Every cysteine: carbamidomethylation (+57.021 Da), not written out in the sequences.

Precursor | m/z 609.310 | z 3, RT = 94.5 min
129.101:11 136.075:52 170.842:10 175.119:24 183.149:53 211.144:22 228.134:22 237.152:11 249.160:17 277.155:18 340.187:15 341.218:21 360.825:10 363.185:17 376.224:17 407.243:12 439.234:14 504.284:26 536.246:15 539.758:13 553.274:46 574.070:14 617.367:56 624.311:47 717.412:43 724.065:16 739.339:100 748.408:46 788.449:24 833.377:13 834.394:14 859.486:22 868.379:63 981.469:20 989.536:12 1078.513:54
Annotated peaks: 136.075 -> Imm-Y; 175.119 -> y1; 183.149 -> int. PL-28; 211.144 -> int. PL; 228.134 -> int. VQ; 249.160 -> a2; 277.155 -> b2; 340.187 -> int. PLE; 341.218 -> int. VQI; 376.224 -> b3; 439.234 -> y3; 504.284 -> b4; 536.246 -> y4-17; 539.758 -> y9(2+); 553.274 -> y4; 617.367 -> b5; 624.311 -> y5; 739.339 -> y6; 748.408 -> b6; 868.379 -> y7; 981.469 -> y8; 1078.513 -> y9
Peptide: LYVQIMPLEDANTYR (near certain)
Modified residues: none | Formula: C82H128N20O25S | Calculated monoisotopic mass: 1824.9080 Da | Intensity explained: 77% | Cleavages seen: 12 of 14 | Organism: Bacillus subtilis | Stretches of unproven order: L1-Y2, T13-Y14

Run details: The study covers Escherichia coli and Bacillus subtilis subsp. subtilis 6051-HGW. Cell pellets lysed in SDS/DTT buffer at 95 °C, FASP tryptic digestion; 400-800 ng peptides on C18 precolumn and 50 cm PepMap C18 column, 140 min gradient, Q Exactive Plus, MS1 resolution 70,000, data-dependent MS/MS. Sample details: strain: ATCC 6051; material: cells; medium: Bacillus minimal medium with glucose; treatment: glucose-2-13C labeling; dose: 0% 13C2 glucose (natural abundance). For digestion, trypsin was used. Acquisition: HCD on Q Exactive Plus.